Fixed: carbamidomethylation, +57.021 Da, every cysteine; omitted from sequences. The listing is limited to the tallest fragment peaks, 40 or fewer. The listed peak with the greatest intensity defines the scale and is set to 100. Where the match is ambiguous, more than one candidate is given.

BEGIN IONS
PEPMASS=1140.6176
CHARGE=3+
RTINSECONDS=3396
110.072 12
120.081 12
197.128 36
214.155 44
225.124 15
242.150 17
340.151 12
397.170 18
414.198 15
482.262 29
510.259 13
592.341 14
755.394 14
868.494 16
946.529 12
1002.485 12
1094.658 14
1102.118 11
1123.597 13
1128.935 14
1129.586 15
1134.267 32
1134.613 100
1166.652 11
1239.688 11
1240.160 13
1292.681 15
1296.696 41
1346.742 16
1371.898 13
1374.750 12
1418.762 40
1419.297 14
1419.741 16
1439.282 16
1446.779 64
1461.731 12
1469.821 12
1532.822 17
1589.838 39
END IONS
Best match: QIDGIGSGVNFQLNNQHKFNILILYSTTRK via the M+1 peak [90%]
Modifications: none; Monoisotopic mass: 3417.8157 Da; Cleavages seen: 10 of 29; Source protein: F-box only protein 4 (FBXO4, Q9UKT5); Residues: 213-242; Protein's organism: Homo sapiens; Precursor neutral mass: 3418.831 Da (M+1 peak); Residues the ladder does not order: Q1-I2, D3-G4, G6-S7, G8-V9, F11-Q12, L13-I21, L24-Y25, S26-K30
Peak identities:
110.072	imm. H
120.081	imm. F
214.155	a_2
225.124	b_2-17
242.150	b_2
340.151	b_3-17
397.170	b_4-17
414.198	b_4
510.259	b_5-17
592.341	y_5
868.494	y_7
1094.658	y_9
1102.118	y_18(2+)
1134.267	prec-18(3+)
1134.613	prec-17(3+)
1239.688	y_20(2+)
1296.696	y_21(2+)
1374.750	y_23(2+)
1446.779	y_25(2+)

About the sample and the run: This sample is of Homo sapiens origin. Proteins were cut into peptides with trypsin. MS2 fragmentation method: HCD.